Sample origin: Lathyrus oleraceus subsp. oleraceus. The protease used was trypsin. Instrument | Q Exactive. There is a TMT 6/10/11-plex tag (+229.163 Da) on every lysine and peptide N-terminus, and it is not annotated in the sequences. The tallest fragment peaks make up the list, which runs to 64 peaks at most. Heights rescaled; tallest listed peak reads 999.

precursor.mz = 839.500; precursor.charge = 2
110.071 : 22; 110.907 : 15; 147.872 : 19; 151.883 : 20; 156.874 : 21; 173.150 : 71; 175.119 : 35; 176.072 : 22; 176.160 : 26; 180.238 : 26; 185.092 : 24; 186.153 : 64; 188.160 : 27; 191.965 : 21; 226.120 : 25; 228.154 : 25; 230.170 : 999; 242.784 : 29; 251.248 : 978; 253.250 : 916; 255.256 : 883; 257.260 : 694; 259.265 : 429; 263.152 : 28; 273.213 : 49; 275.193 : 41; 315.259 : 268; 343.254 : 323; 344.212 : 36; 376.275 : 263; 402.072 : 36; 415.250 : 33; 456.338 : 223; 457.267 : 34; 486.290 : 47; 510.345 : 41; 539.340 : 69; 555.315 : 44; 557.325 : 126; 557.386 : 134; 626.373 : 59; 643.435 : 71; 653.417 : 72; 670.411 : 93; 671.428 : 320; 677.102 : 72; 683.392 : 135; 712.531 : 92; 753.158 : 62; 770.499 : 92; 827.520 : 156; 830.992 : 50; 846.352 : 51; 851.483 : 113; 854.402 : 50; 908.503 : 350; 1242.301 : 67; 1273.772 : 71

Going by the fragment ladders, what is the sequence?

A neutral mass of 1676.985 Da follows from the precursor at m/z 839.500 with charge 2+.

Beginning at water plus a proton (19.018), read the y ions from the C-terminus:
y1 376.275: +357.257 = K(+229.16)
y2 539.340: +163.065 = Y
y3 626.373: +87.033 = S
y4 683.392: +57.019 = G
y6 851.483: +168.091 = perhaps A + P (order unknown)
y7 908.503: +57.020 = G
What remains between the final y ion and the whole peptide (MH+)? 769.49 = a gap, left open

The b series goes from the N-terminus, and its starting value is a proton (1.007):
b1 343.254: +342.247 = L/I with the terminal +229.16
b2 456.338: +113.084 = L/I
b3 557.386: +101.048 = T
b4 671.428: +114.042 = N
b5 770.499: +99.071 = V
b6 827.520: +57.021 = G

The steps fix LLTNVG<168.091>GSYK, where a mass stands for residues that they leave open. L stands for leucine or isoleucine, which have the same mass.

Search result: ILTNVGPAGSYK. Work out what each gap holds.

The gap of 168.091 is PA, calculated 168.090.
Calculated mass 1676.987 Da; observed 1676.985 Da.

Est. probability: 99%
Ions assigned:
mz,ion
230.170,whole tag
908.503,y7
343.254,b1
671.428,b4
315.259,a1
376.275,y1
456.338,b2
827.520,b6
683.392,y4
557.386,b3
851.483,y6
770.499,b5
653.417,b4-H2O
643.435,a4
539.340,y2
626.373,y3
830.992,prec-NH3++
226.120,internal-GPA